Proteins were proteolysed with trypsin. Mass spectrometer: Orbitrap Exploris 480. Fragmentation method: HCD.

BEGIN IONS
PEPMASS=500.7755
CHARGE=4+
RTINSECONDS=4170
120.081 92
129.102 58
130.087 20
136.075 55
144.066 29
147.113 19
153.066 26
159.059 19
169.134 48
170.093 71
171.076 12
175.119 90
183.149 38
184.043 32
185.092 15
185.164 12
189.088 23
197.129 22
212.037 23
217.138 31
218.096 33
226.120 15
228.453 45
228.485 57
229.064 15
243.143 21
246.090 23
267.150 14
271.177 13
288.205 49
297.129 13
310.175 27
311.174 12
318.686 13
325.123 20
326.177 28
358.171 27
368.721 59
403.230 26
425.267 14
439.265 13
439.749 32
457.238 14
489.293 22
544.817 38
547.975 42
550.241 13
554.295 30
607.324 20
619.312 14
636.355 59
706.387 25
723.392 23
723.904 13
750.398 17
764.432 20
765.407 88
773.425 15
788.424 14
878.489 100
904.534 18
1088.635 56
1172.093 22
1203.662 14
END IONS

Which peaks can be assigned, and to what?
147.113 y1 +K, 489.293 y3 +WR, 636.355 y4 +F, 318.686 y4(2+), 765.407 y5 +E, 878.489 y6 +L, 439.749 y6(2+), 1088.635 y8 +PI, 544.817 y8(2+), 1203.662 y9 +D, 723.392 y11(2+) +NK, 547.975 y13(3+) +PV, 246.090 b2 +NM, 129.102 y1-18, 130.087 y1-17, 310.175 y4-17(2+), 764.432 y12-17(2+), 229.064 b2-17, 218.096 a2, 311.174 PVN internal, 358.171 NKD internal, 439.265 PVNK internal, 457.238 VNKD internal, 554.295 PVNKD internal, 120.081 imm(F)

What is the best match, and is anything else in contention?
1. NMIPVNKDPILEFWRK (prob. 99%)

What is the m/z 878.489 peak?
Ion y6 is the peak at m/z 878.489: the last 6 residues (LEFWRK), charge 1+.

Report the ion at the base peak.
The ion y6 gives the peak at m/z 878.489; it corresponds to the last 6 residues (LEFWRK), charge 1+.

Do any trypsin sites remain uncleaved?
Missed sites: 2, after K7 and R15.